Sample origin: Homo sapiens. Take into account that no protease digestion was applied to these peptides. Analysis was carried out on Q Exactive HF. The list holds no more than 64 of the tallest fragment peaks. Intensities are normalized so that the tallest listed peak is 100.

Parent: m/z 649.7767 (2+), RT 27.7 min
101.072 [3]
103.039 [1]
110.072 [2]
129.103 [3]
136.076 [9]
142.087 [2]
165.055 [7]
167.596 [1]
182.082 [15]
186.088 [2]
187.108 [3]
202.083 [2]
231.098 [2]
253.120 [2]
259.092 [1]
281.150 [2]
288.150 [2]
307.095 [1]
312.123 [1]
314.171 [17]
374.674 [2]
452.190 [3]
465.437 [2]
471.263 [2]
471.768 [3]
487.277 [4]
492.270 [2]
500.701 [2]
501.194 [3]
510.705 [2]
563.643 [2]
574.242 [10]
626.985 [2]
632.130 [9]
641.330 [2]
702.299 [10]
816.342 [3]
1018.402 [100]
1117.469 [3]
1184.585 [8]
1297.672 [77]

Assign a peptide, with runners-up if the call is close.
RMNGDQNSDVY
Confidence: 0.99
Next best: none close

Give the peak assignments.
{"Q immonium": 101.07, "Y immonium": 136.08, "y1": 182.08, "internal NS": 202.08, "y2": 281.15, "b2": 288.15, "b8^2": 452.19, "b9-H2O^2": 500.70, "b9-NH3^2": 501.19, "b5": 574.24, "b6": 702.30, "b7": 816.34, "b9": 1018.40, "b10": 1117.47}

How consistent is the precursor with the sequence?
theoretical_mz=649.7751; error=+2.4 ppm.

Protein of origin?
Farnesyl pyrophosphate synthase (FDPS, P14324), residues 66 to 76.

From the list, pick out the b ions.
b2, b5, b6, b7, b8, b9 and b10.

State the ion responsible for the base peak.
The peak at m/z 1018.402 belongs to b9, i.e. the first 9 residues (RMNGDQNSD), charge 1+.